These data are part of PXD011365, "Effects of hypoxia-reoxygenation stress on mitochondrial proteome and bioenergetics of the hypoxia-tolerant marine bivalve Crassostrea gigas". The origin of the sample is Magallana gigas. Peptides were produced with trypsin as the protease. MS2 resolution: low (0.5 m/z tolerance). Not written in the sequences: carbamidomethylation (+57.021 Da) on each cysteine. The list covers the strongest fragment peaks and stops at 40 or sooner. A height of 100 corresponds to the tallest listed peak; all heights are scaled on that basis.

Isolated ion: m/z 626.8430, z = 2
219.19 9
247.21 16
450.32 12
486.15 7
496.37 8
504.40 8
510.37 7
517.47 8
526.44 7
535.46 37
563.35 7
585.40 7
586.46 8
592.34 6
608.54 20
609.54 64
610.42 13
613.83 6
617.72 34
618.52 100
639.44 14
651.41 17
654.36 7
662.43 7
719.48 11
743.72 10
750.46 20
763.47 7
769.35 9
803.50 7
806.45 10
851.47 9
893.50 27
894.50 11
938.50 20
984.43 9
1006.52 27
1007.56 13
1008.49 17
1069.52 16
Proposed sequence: VFISSGVISSEK
Estimated probability: 0.99
PTMs: none | Molecular formula: C56H93N13O19 | Theoretical neutral mass: 1251.6711 Da | Precursor mass error: +0.3 ppm | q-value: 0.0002 | Precursor neutral mass: 1251.671 Da
Ions assigned: a2 (219.19), b2 (247.21), y4 (450.32), y5 (563.35), prec-18^2 (617.72), y7 (719.48), b8 (803.50), y8 (806.45), y9 (893.50), y9+i (894.50), y10 (1006.52), y10+i (1007.56)